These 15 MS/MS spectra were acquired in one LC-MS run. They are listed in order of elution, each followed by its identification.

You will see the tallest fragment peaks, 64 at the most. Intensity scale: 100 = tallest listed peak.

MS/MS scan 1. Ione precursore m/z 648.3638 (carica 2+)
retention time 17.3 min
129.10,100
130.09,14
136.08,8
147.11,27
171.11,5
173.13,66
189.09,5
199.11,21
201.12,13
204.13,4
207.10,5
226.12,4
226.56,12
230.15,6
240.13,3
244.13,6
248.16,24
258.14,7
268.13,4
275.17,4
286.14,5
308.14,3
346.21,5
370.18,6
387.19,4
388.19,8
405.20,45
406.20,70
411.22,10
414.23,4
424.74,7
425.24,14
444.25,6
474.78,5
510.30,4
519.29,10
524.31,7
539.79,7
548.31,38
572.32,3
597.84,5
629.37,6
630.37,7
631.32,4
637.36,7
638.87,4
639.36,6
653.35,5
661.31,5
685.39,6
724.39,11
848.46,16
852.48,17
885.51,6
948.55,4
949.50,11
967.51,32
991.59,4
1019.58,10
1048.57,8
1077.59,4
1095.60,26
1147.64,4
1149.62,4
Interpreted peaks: y1 147.11; y2 248.16; y3 411.22; y4 524.31; y5 653.35; y6 724.39; y7 852.48; y8 967.51; y9 1095.60; y9++ 548.31; y10++ 597.84; b2 201.12; b8 885.51; b9 1048.57; b10 1149.62; y1-H2O 129.10; y1-NH3 130.09; y2-H2O 230.15; y8-H2O 949.50; y9-H2O 1077.59; y9-NH3++ 539.79; a2 173.13; p-H2O++ 639.36; KD internal 244.13; immonium Y 136.08
Top candidate: TVKDKAELYTK
Certainty: very strong, 99%
Modifications: none | Error: -0.2 ppm | Matched intensity: 57%

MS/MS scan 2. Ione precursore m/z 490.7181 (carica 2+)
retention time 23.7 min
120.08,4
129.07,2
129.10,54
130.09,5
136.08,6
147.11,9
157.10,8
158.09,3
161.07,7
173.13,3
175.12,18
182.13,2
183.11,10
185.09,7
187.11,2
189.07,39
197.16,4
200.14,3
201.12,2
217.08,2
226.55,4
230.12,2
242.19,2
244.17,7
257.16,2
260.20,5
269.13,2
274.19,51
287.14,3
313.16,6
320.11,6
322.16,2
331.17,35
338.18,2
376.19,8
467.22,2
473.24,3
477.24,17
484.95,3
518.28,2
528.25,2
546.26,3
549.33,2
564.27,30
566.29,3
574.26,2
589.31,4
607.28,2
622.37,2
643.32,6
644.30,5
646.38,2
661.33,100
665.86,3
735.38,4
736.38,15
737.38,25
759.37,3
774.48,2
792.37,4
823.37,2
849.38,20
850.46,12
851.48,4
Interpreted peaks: y1 175.12; y4 376.19; y5 477.24; y6 564.27; y7 661.33; y7++ 331.17; y8 792.37; y9 849.38; b2 189.07; b3 320.11; y1-NH3 158.09; y5-H2O++ 230.12; y6-H2O 546.26; y7-H2O 643.32; y7-NH3 644.30; y7-H2O++ 322.16; a2 161.07; PS-CO internal 157.10; PS internal 185.09
Top candidate: MGMPSTGSGR
Certainty: very strong, 99%
Modifications: none | Error: +0.1 ppm | Matched intensity: 52%

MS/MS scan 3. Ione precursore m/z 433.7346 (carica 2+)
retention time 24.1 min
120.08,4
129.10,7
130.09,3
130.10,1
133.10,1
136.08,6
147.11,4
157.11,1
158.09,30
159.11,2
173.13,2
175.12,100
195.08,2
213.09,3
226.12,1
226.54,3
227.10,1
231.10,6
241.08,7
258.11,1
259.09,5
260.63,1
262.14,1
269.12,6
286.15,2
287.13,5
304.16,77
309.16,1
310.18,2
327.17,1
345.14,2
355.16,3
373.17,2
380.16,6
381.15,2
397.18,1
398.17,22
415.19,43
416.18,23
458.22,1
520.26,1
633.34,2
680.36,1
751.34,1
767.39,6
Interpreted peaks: y1 147.11; y2 310.18; y5 680.36; y6 767.39; y1-H2O 129.10; y1-NH3 130.09; a2 159.11; immonium Y 136.08
Top candidate: VSEQLYK
Certainty: strong, 90%
Modifications: none | Error: +0.1 ppm | Matched intensity: 8%

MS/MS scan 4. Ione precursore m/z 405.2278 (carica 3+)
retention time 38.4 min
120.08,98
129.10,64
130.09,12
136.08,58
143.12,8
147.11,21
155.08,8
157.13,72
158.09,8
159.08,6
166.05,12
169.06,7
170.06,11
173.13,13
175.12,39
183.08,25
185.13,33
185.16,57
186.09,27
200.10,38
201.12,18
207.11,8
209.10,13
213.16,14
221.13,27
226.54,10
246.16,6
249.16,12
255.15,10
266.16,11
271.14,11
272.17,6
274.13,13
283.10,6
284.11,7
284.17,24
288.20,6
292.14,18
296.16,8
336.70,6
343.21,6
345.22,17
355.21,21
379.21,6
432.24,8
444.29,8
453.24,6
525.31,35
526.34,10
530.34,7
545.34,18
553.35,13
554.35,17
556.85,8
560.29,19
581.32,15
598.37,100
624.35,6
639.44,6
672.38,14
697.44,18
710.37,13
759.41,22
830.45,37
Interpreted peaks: y1 147.11; y2 284.17; y3 355.21; y5 525.31; y6 672.38; y6++ 336.70; y7 759.41; y8 830.45; b2 200.10; b3 271.14; y1-H2O 129.10; y1-NH3 130.09; y2-H2O 266.16; b2-NH3 183.08; GIAH internal 379.21; immonium F 120.08
Top candidate: AQAIASFGIAHK
Certainty: very strong, 99%
Modifications: none | Error: +0.1 ppm | Matched intensity: 35%

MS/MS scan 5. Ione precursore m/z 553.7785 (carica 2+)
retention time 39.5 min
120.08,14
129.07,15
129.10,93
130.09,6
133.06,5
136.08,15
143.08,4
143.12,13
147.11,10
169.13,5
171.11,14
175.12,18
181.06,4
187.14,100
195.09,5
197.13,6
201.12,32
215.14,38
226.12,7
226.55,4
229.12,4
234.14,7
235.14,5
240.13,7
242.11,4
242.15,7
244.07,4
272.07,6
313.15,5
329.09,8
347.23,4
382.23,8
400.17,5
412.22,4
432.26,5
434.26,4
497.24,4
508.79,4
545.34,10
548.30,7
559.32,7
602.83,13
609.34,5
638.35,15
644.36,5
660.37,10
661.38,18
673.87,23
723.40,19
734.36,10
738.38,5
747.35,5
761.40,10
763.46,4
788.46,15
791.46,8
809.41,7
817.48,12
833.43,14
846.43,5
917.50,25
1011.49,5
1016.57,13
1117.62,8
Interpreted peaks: y1 147.11; y2 234.14; y3 347.23; y4 434.26; y5 548.30; y6 661.38; y8 817.48; y1-H2O 129.10; y1-NH3 130.09; y6-NH3 644.36; b2-H2O 272.07; b3-H2O 329.09
Top candidate: EC(cam)GVLNSISK
Certainty: strong, 90%
Modifications: carbamidomethylation on C2 | Error: -1.2 ppm | Matched intensity: 23%
Further peaks fit a co-eluting peptide: TLVAASTVEKDIKER (3+, m/z 553.98): y1 175.12; b2 215.14; y3 432.26; y4 545.34; y5 660.37; y6 788.46; y7 917.50; y8 1016.57; y9 1117.62

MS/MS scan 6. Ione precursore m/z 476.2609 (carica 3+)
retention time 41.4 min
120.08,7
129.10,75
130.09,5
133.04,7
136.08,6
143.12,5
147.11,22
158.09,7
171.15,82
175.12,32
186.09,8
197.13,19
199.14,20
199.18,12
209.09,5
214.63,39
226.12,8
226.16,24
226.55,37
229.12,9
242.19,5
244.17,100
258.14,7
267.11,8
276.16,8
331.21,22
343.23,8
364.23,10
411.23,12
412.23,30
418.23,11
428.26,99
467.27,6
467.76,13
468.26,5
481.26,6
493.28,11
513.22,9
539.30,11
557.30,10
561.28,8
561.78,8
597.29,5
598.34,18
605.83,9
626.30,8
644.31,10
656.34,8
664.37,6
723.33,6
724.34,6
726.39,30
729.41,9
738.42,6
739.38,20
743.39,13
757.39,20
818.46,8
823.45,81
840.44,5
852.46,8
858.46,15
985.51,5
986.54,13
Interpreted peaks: y1 175.12; y3 331.21; y4 428.26; y4++ 214.63; y5 557.30; b3 364.23; b4 493.28; b5 656.34; b6 757.39; y1-NH3 158.09; y4-NH3 411.23; y5-H2O 539.30; b6-H2O 739.38; b7-H2O 852.46; a2 199.18; immonium Y 136.08
Top candidate: IIHEYTLEPGVR
Certainty: very strong, 99%
Modifications: none | Error: -0.5 ppm | Matched intensity: 28%

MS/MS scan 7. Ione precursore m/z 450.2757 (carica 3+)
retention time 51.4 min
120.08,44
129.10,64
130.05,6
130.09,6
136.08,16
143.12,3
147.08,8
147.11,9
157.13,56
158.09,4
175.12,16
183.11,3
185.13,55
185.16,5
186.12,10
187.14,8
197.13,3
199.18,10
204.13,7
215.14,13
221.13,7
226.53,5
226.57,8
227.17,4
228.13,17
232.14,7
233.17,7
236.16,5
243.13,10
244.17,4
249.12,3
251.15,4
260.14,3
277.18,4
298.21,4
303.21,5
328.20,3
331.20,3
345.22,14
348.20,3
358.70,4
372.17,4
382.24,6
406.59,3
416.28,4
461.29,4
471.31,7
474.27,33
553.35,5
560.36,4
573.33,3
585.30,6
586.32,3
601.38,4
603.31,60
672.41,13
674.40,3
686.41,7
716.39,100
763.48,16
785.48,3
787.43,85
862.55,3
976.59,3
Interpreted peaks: y1 147.11; y2 204.13; y3 303.21; y4 416.28; y5 553.35; y5++ 277.18; y7 763.48; y7++ 382.24; y8 862.55; y9 976.59; y11+++ 406.59; b2 260.14; y1-H2O 129.10; y1-NH3 130.09; y2-H2O 186.12
Top candidate: MKINVPLHIVGK
Certainty: strong, 90%
Modifications: none | Error: -0.6 ppm | Matched intensity: 17%

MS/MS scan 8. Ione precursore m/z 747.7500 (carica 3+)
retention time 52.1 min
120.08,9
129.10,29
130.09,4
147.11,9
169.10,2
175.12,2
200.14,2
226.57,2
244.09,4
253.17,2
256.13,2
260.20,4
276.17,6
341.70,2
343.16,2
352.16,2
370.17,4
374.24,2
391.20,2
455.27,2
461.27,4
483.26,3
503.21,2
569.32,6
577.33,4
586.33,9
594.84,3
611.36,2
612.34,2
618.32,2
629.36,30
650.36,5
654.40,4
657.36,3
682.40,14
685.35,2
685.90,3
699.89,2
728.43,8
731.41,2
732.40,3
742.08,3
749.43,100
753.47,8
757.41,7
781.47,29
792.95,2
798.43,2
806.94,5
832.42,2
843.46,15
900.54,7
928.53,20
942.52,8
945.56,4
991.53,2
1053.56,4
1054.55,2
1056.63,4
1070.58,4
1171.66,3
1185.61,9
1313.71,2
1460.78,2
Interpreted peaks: y1 147.11; y2 260.20; y3 374.24; y4 461.27; y6 629.36; y7 728.43; y8 843.46; y9 942.52; y10 1070.58; y11 1185.61; y12 1313.71; y12++ 657.36; y13 1460.78; b5 569.32; b6 682.40; b6++ 341.70; b7 781.47; b8 928.53; b9 1056.63; b10 1171.66; b10++ 586.33; b11++ 650.36; b12++ 699.89; b13++ 757.41; b14++ 806.94; b18++ 991.53; y1-H2O 129.10; y1-NH3 130.09; y6-H2O 611.36; y6-NH3 612.34; y10-NH3 1053.56; b2-NH3 253.17; b10-H2O++ 577.33; b14-NH3++ 798.43; a6 654.40; a7 753.47; a8 900.54; p-NH3+++ 742.08; PA internal 169.10; DQ internal 244.09; PAS internal 256.13; FK internal 276.17; DQV internal 343.16; PASN internal 370.17; FKD internal 391.20; PASNL internal 483.26; immonium F 120.08
Top candidate: IRNANLVFKDQVDVPASNLK
Certainty: very strong, 99%
Modifications: none | Error: +0.2 ppm | Matched intensity: 70%

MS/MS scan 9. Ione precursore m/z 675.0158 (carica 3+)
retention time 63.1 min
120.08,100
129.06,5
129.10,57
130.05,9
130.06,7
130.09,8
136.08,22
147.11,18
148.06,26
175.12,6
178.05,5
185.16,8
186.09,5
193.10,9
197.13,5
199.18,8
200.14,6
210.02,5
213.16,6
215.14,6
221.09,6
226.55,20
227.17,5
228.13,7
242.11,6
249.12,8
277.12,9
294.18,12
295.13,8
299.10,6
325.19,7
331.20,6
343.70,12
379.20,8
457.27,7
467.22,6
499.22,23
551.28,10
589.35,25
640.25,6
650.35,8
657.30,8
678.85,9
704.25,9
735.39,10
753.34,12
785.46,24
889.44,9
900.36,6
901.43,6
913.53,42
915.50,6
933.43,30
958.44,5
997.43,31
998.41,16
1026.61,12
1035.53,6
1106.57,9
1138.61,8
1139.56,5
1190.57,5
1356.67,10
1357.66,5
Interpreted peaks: y1 147.11; y2 294.18; y7 753.34; y8 900.36; y9 997.43; y9++ 499.22; b4 379.20; b6 589.35; b7++ 343.70; b8 785.46; b9 913.53; b9++ 457.27; b10 1026.61; y1-H2O 129.10; y1-NH3 130.09; y9-CH4SO 933.43; y9-CH4SO++ 467.22; GA internal 129.06; PV internal 197.13; VQ-CO internal 200.14; VQ internal 228.13; PVQ internal 325.19; immonium F 120.08
Top candidate: LGAHPIPVQIPM(ox)GAESDFK
Certainty: very strong, 99%
Modifications: oxidation on M12 | Error: +0.6 ppm | Matched intensity: 57%

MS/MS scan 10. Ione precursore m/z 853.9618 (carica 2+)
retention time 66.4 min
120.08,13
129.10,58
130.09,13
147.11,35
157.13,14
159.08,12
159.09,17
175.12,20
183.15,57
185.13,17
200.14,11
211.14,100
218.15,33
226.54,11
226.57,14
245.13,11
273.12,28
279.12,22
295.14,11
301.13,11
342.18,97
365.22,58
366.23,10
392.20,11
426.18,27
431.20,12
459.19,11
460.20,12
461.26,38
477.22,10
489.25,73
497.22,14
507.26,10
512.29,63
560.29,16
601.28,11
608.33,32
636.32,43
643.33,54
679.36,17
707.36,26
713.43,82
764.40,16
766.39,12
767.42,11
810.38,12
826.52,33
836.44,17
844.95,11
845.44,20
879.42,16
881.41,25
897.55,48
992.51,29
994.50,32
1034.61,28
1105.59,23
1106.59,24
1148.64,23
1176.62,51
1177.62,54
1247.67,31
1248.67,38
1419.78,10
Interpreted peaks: y1 175.12; y7 713.43; y8 826.52; y9 897.55; y10 1034.61; y11 1148.64; y14 1419.78; b5 460.20; b8 810.38; b9 881.41; b10 994.50; p-H2O++ 844.95; p-NH3++ 845.44
Top candidate: SSIGDVNHALPGLSLAR
Certainty: very strong, 99%
Modifications: none | Error: -1.2 ppm | Matched intensity: 20%

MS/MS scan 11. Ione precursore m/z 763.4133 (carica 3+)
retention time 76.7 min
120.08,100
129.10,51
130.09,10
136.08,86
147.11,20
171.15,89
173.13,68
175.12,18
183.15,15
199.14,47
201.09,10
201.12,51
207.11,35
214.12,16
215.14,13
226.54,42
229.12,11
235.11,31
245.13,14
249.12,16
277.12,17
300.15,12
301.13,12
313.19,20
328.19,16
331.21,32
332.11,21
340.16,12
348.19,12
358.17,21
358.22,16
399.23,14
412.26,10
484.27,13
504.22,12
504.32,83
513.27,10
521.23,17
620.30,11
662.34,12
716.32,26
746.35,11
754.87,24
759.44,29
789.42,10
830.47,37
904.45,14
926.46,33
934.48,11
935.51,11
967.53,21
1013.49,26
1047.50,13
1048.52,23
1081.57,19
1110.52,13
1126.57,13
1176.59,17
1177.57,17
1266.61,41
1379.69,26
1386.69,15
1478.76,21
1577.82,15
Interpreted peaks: y3 348.19; y9 1110.52; y11 1266.61; y12 1379.69; y13 1478.76; y14 1577.82; y14++ 789.42; b2 199.14; b3 328.19; b4 399.23; a2 171.15; VEA internal 300.15; VNV internal 313.19; VNVV internal 412.26; immonium F 120.08
Top candidate: VVEAVNVVVIGVSEREFNKNS
Certainty: strong, 90%
Modifications: none | Error: +0.4 ppm | Matched intensity: 28%
Further peaks fit a co-eluting peptide: YAAGADLKNPYLSPIYGDFSK (3+, m/z 764.05): y1 147.11; b2 235.11; y6 716.32; b9 904.45; y8 926.46; y10 1126.57; y12 1386.69

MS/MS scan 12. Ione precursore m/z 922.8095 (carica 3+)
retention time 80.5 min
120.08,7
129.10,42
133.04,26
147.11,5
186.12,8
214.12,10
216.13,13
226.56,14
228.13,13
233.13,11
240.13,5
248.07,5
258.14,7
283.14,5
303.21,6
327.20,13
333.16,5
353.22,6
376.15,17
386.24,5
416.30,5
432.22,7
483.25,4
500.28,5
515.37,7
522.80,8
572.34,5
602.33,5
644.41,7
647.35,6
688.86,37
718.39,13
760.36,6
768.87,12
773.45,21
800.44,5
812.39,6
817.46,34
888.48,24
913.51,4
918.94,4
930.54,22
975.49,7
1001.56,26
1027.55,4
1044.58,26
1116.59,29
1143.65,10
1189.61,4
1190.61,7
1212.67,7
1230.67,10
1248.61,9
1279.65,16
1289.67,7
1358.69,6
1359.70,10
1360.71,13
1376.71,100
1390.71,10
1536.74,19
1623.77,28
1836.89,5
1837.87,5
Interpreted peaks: y1 147.11; y2 303.21; y3 416.30; y4 515.37; y5 644.41; y6 773.45; y7 888.48; y8 1001.56; y9 1116.59; y10 1279.65; y11 1376.71; y11++ 688.86; y12 1536.74; y12++ 768.87; y13 1623.77; y13++ 812.39; y15 1836.89; y15++ 918.94; y16++ 975.49; b2 216.13; b4 386.24; b5 500.28; b6 647.35; b7 718.39; b8 817.46; b9 930.54; b10 1044.58; b10++ 522.80; b11 1143.65; b11++ 572.34; b12 1230.67; b13 1390.71; y1-H2O 129.10; y11-H2O 1358.69; y12-NH3++ 760.36; b5-NH3 483.25; b9-NH3 913.51; b10-NH3 1027.55; b12-H2O 1212.67; KG internal 186.12; NV internal 214.12; LN internal 228.13; SC(cam) internal 248.07; VIN internal 327.20; NFA internal 333.16; PYD internal 376.15; GLNF internal 432.22; immonium F 120.08; immonium C(cam) 133.04
Top candidate: SKGLNFAVINVSC(cam)PYDLDEEVLRK
Certainty: very strong, 99%
Modifications: carbamidomethylation on C13 | Error: +0.3 ppm | Matched intensity: 86%

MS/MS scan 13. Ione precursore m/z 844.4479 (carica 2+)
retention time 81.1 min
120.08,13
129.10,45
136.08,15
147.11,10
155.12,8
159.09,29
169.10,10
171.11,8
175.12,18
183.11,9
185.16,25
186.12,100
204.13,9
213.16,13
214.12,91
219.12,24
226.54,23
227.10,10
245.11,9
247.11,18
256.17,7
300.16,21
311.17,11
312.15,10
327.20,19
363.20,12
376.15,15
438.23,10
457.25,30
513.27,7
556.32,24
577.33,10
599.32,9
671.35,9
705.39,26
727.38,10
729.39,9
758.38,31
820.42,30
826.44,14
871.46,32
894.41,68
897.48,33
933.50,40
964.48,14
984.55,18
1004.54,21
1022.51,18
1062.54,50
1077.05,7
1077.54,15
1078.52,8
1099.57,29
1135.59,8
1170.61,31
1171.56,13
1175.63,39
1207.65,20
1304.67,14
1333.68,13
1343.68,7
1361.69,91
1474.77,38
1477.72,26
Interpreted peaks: y1 175.12; y3 363.20; y5 577.33; y6 705.39; y7 820.42; y8 933.50; y9 1062.54; y10 1175.63; y11 1304.67; y12 1361.69; y13 1474.77; b2 214.12; b3 327.20; b5 513.27; y12-H2O 1343.68; a2 186.12; IG internal 171.11; VI-CO internal 185.16; VI internal 213.16; IGE internal 300.16
Top candidate: NVIGELELDQTLTSR
Certainty: very strong, 99%
Modifications: none | Error: +1.4 ppm | Matched intensity: 45%

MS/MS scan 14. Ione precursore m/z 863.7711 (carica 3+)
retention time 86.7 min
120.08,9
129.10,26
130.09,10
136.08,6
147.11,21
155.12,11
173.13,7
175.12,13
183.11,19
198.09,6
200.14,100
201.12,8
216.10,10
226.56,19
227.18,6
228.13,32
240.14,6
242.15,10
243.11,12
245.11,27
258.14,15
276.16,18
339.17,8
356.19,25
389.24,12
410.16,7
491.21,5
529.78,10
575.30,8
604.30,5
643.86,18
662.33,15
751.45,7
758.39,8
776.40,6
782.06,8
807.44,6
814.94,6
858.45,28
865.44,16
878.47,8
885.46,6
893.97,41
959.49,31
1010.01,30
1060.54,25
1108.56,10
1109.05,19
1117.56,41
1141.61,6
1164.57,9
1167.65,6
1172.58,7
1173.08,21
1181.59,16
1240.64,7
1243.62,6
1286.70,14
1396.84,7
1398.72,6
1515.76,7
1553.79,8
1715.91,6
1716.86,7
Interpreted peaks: y1 147.11; y2 276.16; y3 389.24; y5 575.30; y6 662.33; y11 1286.70; y11++ 643.86; y13++ 758.39; y14++ 814.94; y15 1715.91; y15++ 858.45; y16++ 893.97; y17++ 959.49; y18++ 1010.01; y19++ 1060.54; y20++ 1117.56; y21++ 1181.59; b2 228.13; b3 356.19; y1-H2O 129.10; y1-NH3 130.09; y2-H2O 258.14; y8-H2O 885.46; y20-H2O++ 1108.56; y20-NH3++ 1109.05; y21-H2O++ 1172.58; y21-NH3++ 1173.08; b3-NH3 339.17; a2 200.14; SI-CO internal 173.13; SI-H2O internal 183.11; NT-H2O internal 198.09; SI internal 201.12; NT internal 216.10; LQ internal 242.15; QN internal 243.11
Top candidate: NLQNTTMASINDLRNQLSGEIEK
Certainty: very strong, 99%
Modifications: none | Error: +1.9 ppm | Matched intensity: 74%

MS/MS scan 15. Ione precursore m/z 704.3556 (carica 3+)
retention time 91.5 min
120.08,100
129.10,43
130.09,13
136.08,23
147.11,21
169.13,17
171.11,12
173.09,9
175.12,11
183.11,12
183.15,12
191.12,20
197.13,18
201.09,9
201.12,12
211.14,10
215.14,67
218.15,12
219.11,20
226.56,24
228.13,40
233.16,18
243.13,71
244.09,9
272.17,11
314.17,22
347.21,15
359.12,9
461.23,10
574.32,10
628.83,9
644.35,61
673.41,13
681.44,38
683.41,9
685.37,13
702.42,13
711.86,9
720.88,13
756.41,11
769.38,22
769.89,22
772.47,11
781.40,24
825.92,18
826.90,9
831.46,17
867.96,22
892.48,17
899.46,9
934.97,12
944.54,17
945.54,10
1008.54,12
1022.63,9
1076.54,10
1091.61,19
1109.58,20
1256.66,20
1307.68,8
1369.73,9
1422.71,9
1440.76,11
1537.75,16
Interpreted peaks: y1 147.11; y2 218.15; y6 702.42; y7 831.46; y8 944.54; y9 1091.61; y11 1307.68; y12 1422.71; y12++ 711.86; y15++ 899.46; y16++ 934.97; b2 243.13; b3 314.17; b4 461.23; b5 574.32; b13 1537.75; b13++ 769.38; b14++ 825.92; y1-H2O 129.10; y1-NH3 130.09; y2-NH3 201.12; a2 215.14; EA-CO internal 173.09; AF-CO internal 191.12; EA internal 201.09; AF internal 219.11; DQ internal 244.09; immonium F 120.08
Top candidate: LEAFLDDSEFLEKLDQAK
Certainty: very strong, 99%
Modifications: none | Error: -1.0 ppm | Matched intensity: 51%
Further peaks fit a co-eluting peptide: INEDMAALFTNLHPFQPR (3+, m/z 705.35): y1 175.12; b2 228.13; y2 272.17; y5 644.35; y8 1008.54; y10 1256.66; y11 1369.73

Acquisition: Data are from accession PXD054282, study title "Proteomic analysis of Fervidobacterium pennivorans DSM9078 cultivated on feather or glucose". Species sampled: Fervidobacterium pennivorans DSM 9078. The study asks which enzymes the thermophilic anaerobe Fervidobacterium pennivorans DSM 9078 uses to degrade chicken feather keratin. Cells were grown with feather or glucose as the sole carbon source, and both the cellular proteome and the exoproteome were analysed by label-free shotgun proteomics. The sample: strain: DSM 9078; genome: CP003260. Digestion was done with trypsin. Which instrument? Orbitrap Exploris 480.